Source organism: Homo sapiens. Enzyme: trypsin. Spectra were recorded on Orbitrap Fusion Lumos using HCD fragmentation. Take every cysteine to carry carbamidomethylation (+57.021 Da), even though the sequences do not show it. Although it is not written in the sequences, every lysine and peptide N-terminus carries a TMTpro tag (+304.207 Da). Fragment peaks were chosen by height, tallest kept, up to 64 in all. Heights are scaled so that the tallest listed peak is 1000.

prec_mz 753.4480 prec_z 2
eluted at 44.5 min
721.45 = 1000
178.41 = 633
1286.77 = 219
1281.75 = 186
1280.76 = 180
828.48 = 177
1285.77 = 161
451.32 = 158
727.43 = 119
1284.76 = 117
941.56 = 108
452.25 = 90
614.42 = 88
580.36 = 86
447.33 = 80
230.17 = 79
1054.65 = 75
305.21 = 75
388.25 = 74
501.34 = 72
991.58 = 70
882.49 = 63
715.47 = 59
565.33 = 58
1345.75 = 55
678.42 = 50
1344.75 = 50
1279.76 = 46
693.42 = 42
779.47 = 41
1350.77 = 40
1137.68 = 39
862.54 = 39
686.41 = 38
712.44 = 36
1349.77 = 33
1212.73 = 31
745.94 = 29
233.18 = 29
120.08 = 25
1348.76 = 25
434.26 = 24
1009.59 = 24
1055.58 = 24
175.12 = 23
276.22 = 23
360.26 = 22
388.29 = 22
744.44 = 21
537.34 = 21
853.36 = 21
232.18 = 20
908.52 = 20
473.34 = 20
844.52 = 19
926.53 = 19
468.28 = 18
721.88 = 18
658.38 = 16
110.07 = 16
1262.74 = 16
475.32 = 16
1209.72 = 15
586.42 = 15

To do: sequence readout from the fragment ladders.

A neutral mass of 1504.881 Da follows from the precursor at m/z 753.4480 with charge 2+.

y series (read from the C-terminus; start 19.018, water plus a proton):
y1 451.32: +432.30 = K(+304.21)
y2 580.36: +129.04 = E
y3 727.43: +147.07 = F
y4 828.48: +101.05 = T
y5 941.56: +113.08 = L/I
y6 1054.65: +113.09 = L/I
Gap between the last y ion and the whole peptide (MH+): 451.24 = M(+15.99) with the terminal +304.21

b ions, from the N-terminus, starting at a proton (1.007):
b1 452.25: +451.24 = M(+15.99) with the terminal +304.21
b2 565.33: +113.08 = L/I
b3 678.42: +113.09 = L/I
b4 779.47: +101.05 = T
b5 926.53: +147.06 = F
b6 1055.58: +129.05 = E
Gap between the last b ion and the whole peptide (MH+, less water): 432.30 = K(+304.21)

With a calculated mass of 1504.882 Da, M[+15.9949]ILTFEK is the matched peptide. The mass differences alone cannot distinguish L from I.

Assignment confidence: firm
Labelled peaks:
* 120.08 = Imm-F
* 305.21 = tag ion
* 451.32 = y_1
* 452.25 = b_1
* 501.34 = b_2-CH4SO
* 537.34 = a_2
* 565.33 = b_2
* 580.36 = y_2
* 614.42 = b_3-CH4SO
* 678.42 = b_3
* 715.47 = b_4-CH4SO
* 721.45 = p-CH4SO^2
* 727.43 = y_3
* 744.44 = p-H2O^2
* 779.47 = b_4
* 828.48 = y_4
* 862.54 = b_5-CH4SO
* 908.52 = b_5-H2O
* 926.53 = b_5
* 941.56 = y_5
* 991.58 = b_6-CH4SO
* 1054.65 = y_6
* 1055.58 = b_6